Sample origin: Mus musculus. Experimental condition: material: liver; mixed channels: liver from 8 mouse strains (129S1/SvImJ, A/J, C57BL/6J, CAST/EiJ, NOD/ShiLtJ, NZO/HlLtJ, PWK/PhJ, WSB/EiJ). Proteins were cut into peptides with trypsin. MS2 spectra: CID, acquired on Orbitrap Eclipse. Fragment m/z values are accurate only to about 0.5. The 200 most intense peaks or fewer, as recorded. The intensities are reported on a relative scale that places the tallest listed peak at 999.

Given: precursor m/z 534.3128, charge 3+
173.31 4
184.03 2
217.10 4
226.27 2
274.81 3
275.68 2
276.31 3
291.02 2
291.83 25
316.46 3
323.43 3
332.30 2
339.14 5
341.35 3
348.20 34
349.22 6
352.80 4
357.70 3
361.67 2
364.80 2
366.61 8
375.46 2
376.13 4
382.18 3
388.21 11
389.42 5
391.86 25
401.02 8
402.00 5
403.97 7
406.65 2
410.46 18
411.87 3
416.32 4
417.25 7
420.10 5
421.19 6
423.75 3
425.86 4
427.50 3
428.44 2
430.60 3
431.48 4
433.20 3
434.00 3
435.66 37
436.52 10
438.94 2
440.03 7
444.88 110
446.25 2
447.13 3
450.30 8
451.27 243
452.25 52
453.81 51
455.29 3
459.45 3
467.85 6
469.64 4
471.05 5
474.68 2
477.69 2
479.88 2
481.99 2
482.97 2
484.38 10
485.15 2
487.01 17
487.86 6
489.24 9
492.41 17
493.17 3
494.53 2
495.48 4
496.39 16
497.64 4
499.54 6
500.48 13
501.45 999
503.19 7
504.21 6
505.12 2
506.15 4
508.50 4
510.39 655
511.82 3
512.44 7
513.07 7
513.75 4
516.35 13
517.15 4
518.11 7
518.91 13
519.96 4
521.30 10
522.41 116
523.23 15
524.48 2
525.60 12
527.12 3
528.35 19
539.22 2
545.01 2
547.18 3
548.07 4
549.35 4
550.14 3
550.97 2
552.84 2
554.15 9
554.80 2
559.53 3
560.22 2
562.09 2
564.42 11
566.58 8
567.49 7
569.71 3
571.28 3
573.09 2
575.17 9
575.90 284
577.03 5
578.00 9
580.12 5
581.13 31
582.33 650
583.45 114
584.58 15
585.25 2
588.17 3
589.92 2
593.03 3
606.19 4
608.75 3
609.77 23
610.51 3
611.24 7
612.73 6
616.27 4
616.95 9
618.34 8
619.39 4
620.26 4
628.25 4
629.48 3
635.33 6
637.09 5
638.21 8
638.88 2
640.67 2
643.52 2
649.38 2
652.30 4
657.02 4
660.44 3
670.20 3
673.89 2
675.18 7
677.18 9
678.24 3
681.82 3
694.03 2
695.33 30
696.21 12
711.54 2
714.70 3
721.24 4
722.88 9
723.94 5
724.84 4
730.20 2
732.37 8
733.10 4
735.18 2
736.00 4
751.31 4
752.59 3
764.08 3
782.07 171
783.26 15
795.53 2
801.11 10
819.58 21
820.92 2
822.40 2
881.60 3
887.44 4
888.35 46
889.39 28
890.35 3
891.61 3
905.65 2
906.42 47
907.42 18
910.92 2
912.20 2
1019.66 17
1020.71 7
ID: [TMTpro]-ALENSSIMK[TMTpro]
Conf.: confident, 99%
Modifications: a TMTpro tag on the N-terminus and a TMTpro tag on K9 | Elemental formula: C57[13C]14H123N13[15N]4O21S | Monoisotopic mass: 1599.9151 Da | Intensity explained: 73% | Cleavages seen: 5 of 8 | Protein match: Proline dehydrogenase 1, mitochondrial (Prodh, Q9WU79) | Species: Mus musculus | Measured neutral mass: 1599.917 Da | Order not fixed by the main ion series: A1-N4
Peak labels: 291.83 (y2 2+) | 391.86 (y4 2+) | 435.66 (y5 2+) | 444.88 (b6-H2O 2+) | 451.27 (y1) | 452.25 (y1 M+1) | 453.81 (b6 2+) | 501.45 (b7-H2O 2+) | 510.39 (b7 2+) | 575.90 (b8 2+) | 582.33 (y2) | 583.45 (y2 M+1) | 695.33 (y3) | 696.21 (y3 M+1) | 819.58 (b5) | 888.35 (b6-H2O) | 906.42 (b6) | 907.42 (b6 M+1)